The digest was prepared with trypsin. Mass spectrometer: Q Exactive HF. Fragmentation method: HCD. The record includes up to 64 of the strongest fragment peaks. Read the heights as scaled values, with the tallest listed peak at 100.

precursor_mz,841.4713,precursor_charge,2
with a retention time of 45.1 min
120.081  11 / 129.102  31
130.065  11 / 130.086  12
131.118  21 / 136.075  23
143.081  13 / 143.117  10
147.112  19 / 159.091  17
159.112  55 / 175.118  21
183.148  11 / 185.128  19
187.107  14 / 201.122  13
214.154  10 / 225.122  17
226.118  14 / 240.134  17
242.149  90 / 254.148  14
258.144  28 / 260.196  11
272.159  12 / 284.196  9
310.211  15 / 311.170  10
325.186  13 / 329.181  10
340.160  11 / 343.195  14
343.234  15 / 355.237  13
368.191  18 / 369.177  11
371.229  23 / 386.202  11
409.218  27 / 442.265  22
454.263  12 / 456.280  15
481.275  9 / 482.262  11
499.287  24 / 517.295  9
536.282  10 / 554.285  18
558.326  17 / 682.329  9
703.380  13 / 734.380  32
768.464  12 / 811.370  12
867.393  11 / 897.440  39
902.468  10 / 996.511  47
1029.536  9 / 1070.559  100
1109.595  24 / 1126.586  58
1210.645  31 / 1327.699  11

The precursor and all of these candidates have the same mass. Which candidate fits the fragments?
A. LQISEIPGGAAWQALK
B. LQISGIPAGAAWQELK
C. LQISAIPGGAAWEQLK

Candidate B.

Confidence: 0.90
Explained peaks: y1 at 147.112, y2 at 260.196, y4 at 517.295, y5 at 703.380, y8 at 902.468, y10 at 1070.559, y13 at 1327.699, b2 at 242.149, b3 at 355.237, b4 at 442.265, b5 at 499.287, y1-18 at 129.102, y1-17 at 130.086, y3-18 at 371.229, b2-17 at 225.122, b5-18 at 481.275, b5-17 at 482.262, a2 at 214.154, internal-PAG at 226.118, internal-ISG-18 at 240.134, internal-ISG at 258.144, internal-QIS-18 at 311.170, internal-QIS at 329.181, internal-PAGAA at 368.191, internal-QISG at 386.202, Imm-W at 159.091